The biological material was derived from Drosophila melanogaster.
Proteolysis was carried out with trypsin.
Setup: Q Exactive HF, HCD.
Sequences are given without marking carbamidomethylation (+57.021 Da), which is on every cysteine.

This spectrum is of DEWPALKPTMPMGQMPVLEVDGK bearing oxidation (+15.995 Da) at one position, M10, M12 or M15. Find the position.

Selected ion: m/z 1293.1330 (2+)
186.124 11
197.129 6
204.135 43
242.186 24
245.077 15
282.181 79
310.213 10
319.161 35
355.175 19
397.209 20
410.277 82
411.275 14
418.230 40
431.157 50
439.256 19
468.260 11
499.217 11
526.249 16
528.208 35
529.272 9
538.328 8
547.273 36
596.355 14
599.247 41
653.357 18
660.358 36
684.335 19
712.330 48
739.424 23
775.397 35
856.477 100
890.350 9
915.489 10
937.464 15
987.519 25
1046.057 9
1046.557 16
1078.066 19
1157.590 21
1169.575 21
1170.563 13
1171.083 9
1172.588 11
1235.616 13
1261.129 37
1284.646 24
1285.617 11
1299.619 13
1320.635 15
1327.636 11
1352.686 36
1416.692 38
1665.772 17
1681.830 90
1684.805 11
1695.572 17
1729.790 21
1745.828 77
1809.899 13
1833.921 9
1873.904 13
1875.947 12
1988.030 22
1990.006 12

Position of the modification: M12. Written out: DEWPALKPTMPM(+15.99)GQMPVLEVDGK. Fits M12, not M10: b10 at 1169.575 and y13 at 1416.692. The signal assigned to y9 at 987.519 and y11 at 1172.588 is compatible with M12 and not with M15.

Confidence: confident, 98%
Annotation:
186.124,y2-H2O
197.129,internal PV
204.135,y2
242.186,internal LK
245.077,b2
282.181,internal PAL
310.213,internal PVL
319.161,y3
355.175,internal WPA
410.277,internal PALK
418.230,y4
431.157,b3
439.256,internal PVLE
468.260,internal WPAL
528.208,b4
538.328,internal PVLEV
547.273,y5
599.247,b5
660.358,y6
684.335,a6
712.330,b6
856.477,y8
987.519,y9
1046.057,y20-CH4SO++
1046.557,y20-CH4SO++ M+1
1078.066,y20++
1169.575,b10
1171.083,y21++
1172.588,y11
1235.616,y22++
1261.129,precursor-CH4SO++
1352.686,y13-CH4SO
1416.692,y13
1665.772,b15-CH4SO
1681.830,y16-CH4SO
1729.790,b15
1745.828,y16
1873.904,y17